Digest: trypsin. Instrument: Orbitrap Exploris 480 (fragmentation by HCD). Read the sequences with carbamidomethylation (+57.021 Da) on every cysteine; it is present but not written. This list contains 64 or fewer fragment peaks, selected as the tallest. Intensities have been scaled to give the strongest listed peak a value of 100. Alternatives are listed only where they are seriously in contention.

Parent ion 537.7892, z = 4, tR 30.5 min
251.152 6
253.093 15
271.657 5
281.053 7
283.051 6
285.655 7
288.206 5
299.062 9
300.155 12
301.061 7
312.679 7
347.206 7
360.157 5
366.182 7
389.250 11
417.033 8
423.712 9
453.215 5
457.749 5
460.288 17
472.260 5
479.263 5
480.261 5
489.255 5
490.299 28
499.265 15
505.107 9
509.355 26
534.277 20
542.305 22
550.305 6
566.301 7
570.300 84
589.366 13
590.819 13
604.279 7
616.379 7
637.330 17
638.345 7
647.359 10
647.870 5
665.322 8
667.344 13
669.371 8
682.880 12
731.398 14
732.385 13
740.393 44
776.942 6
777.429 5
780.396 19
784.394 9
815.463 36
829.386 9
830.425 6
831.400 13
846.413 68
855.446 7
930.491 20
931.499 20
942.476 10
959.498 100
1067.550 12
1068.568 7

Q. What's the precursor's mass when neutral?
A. Evaluating 4 × (m/z − 1.00728) gives 2147.128 Da.

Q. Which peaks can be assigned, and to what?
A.
288.21,y2 +LR
389.25,y3 +T
490.30,y4 +T
589.37,y5 +V
815.46,y7 +PE
930.49,y8 +D
1067.55,y9 +H
534.28,y9 2+
590.82,y10 2+ +L
647.36,y11 2+ +L
682.88,y12 2+ +A
740.39,y13 2+ +D
499.27,b4
570.30,b5 +A
285.66,b5 2+
669.37,b6 +V
784.39,b7 +D
667.34,b12 2+
780.40,b14 2+ +PE
731.40,y13-H2O 2+
542.31,a5
251.15,internal LH
300.16,internal DAL
479.26,internal LLHD
931.50,y8 isotope

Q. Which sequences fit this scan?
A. DRLNAVDALLHDPEVTTLR
P(correct): 0.99
Could also be: none
Probably mixed in: DHSIIAPFDGVITAR [z=3] - b2 253.09, y3 347.21, y4 460.29, y6 616.38, b6 637.33